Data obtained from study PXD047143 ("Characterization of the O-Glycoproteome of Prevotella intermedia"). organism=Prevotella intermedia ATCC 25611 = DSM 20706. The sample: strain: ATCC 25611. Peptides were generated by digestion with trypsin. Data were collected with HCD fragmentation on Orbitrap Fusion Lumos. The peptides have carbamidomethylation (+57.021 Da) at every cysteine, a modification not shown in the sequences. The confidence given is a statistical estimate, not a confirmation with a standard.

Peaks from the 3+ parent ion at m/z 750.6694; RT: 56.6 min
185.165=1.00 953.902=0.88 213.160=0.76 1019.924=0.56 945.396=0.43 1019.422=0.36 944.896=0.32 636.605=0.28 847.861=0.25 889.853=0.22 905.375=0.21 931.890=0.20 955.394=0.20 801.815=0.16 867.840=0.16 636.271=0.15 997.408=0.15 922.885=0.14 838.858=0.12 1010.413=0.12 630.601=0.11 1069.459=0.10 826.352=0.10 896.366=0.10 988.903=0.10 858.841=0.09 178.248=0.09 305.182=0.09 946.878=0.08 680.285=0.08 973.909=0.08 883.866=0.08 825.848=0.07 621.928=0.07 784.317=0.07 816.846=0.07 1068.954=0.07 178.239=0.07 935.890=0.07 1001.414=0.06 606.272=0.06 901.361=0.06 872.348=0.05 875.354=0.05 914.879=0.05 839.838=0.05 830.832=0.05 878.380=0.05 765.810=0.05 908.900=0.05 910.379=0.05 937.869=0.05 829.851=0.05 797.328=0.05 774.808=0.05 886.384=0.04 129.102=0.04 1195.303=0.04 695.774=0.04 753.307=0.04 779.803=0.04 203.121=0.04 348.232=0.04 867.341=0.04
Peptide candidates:
1. LVMPDTSNVLQWFCTDGTK with a potassium ion in place of a proton (+37.956 Da); the site is not settled	less likely
Ions assigned: 305.182 [y3] | 847.861 [y14++] | 905.375 [y15++] | 953.902 [y16++] | 636.271 [y16+++] | 1019.422 [y17++] | 1068.954 [y18++] | 213.160 [b2] | 129.102 [y1-H2O] | 838.858 [y14-H2O++] | 896.366 [y15-H2O++] | 944.896 [y16-H2O++] | 945.396 [y16-NH3++] | 1010.413 [y17-H2O++] | 185.165 [a2] | 636.605 [y16+++ 13C] | 1019.924 [y17++ 13C] | 1069.459 [y18++ 13C]